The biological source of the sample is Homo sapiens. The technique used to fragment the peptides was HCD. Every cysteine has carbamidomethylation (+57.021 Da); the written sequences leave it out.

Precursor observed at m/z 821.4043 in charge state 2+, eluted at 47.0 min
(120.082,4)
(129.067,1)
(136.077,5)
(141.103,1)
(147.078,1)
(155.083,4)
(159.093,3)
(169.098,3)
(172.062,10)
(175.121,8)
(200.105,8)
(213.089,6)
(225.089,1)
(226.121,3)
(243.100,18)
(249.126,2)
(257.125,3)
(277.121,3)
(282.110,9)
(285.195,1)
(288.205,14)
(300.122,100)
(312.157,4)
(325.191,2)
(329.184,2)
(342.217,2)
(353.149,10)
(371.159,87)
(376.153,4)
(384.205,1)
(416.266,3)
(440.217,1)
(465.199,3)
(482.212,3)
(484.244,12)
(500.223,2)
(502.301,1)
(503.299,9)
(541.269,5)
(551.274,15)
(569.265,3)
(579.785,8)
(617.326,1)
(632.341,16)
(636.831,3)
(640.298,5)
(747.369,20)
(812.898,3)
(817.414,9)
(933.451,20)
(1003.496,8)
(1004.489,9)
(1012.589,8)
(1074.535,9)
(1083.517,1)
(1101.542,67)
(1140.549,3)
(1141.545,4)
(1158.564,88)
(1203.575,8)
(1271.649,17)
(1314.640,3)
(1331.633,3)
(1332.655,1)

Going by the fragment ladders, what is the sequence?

The neutral mass is 1640.794 Da for the 2+ precursor at m/z 821.4043.

Reading the y ions from the C-terminus, with water plus a proton (19.018) as the start:
y1 175.121: +156.103 = R
y2 288.205: +113.084 = L/I
y3 416.266: +128.061 = Q
y4 503.299: +87.033 = S
y5 632.341: +129.042 = E
y6 747.369: +115.028 = D
y7 933.451: +186.082 = W
y8 1004.489: +71.038 = A
y9 1101.542: +97.053 = P
y10 1158.564: +57.022 = G
y11 1271.649: +113.085 = L/I
Taking the last y ion from MH+ leaves 370.15 = a gap, left open

For the b series, read from the N-terminus and start from a proton (1.007):
b(n) 172.062: +171.055 = maybe G + N; order not shown
b(n) 243.100: +71.038 = A
b(n) 300.122: +57.022 = G
b(n) 371.159: +71.037 = A
b(n) 484.244: +113.085 = L/I
b(n) 541.269: +57.025 = G

That gives (171.055 Da)AGALGPAWDESQLR; these steps do not settle the rest. Read L as L or I.

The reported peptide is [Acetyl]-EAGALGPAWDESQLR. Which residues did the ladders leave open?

171.055 = [Acetyl]-E (calculated 171.053)
Peptide mass: 1640.779 Da (calculated).

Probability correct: 0.99
Fragment annotation:
- 129.07: internal AG
- 141.10: internal PA-CO
- 155.08: internal GP
- 159.09: immonium W
- 169.10: internal PA
- 172.06: b1
- 175.12: y1
- 200.11: internal AGA
- 225.09: b2-H2O
- 226.12: internal GPA
- 243.10: b2
- 282.11: b3-H2O
- 288.21: y2
- 300.12: b3
- 329.18: internal SQL
- 353.15: b4-H2O
- 371.16: b4
- 416.27: y3
- 484.24: b5
- 503.30: y4
- 541.27: b6
- 551.27: y9++
- 579.79: y10++
- 632.34: y5
- 747.37: y6
- 812.90: parent-NH3++
- 933.45: y7
- 1004.49: y8
- 1101.54: y9
- 1140.55: y10-H2O
- 1141.55: y10-NH3
- 1158.56: y10
- 1271.65: y11